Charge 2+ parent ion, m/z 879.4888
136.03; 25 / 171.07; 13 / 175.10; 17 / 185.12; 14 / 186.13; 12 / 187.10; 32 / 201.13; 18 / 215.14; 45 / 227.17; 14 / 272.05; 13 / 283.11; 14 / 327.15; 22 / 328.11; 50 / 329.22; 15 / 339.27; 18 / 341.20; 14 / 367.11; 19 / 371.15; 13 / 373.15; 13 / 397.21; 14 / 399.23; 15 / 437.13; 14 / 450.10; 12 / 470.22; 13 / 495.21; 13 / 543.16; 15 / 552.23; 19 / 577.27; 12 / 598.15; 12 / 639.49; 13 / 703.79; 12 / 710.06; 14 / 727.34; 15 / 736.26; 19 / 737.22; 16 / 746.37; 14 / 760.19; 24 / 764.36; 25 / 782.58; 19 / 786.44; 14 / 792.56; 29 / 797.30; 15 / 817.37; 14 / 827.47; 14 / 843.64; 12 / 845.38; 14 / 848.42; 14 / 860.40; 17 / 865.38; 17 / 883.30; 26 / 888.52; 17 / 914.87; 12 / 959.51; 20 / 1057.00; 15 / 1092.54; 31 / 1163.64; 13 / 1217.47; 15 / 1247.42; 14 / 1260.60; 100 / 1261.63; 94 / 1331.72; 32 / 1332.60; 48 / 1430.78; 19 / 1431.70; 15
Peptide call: TLIVAPANLTFQWQR, 99%
Modified residues: none | Theoretical neutral mass: 1756.9624 Da | Explained intensity: 42% | Bonds covered: 9 of 14 | Protein match: Helicase-like (Tery_4276, Q10WV1) | Species: Trichodesmium erythraeum | Neutral mass: 1756.963 Da
Assigned peaks: y1 (175.10) | a2 (187.10) | b2 (215.14) | b3 (328.11) | a4 (399.23) | a5 (470.22) | b6-H2O (577.27) | y5-H2O (746.37) | y5 (764.36) | y6-NH3 (848.42) | y6 (865.38) | y8 (1092.54) | y9 (1163.64) | y10 (1260.60) | y10 M+1 (1261.63) | y11 (1331.72) | y12 (1430.78) | y12 M+1 (1431.70)

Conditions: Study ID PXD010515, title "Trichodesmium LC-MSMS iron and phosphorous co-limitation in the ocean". Source organism: Trichodesmium erythraeum IMS101. Conditions of this sample: strain: IMS101. The enzyme used for digestion was trypsin. MS used: Orbitrap Fusion. Fragment tolerance: 0.5 m/z.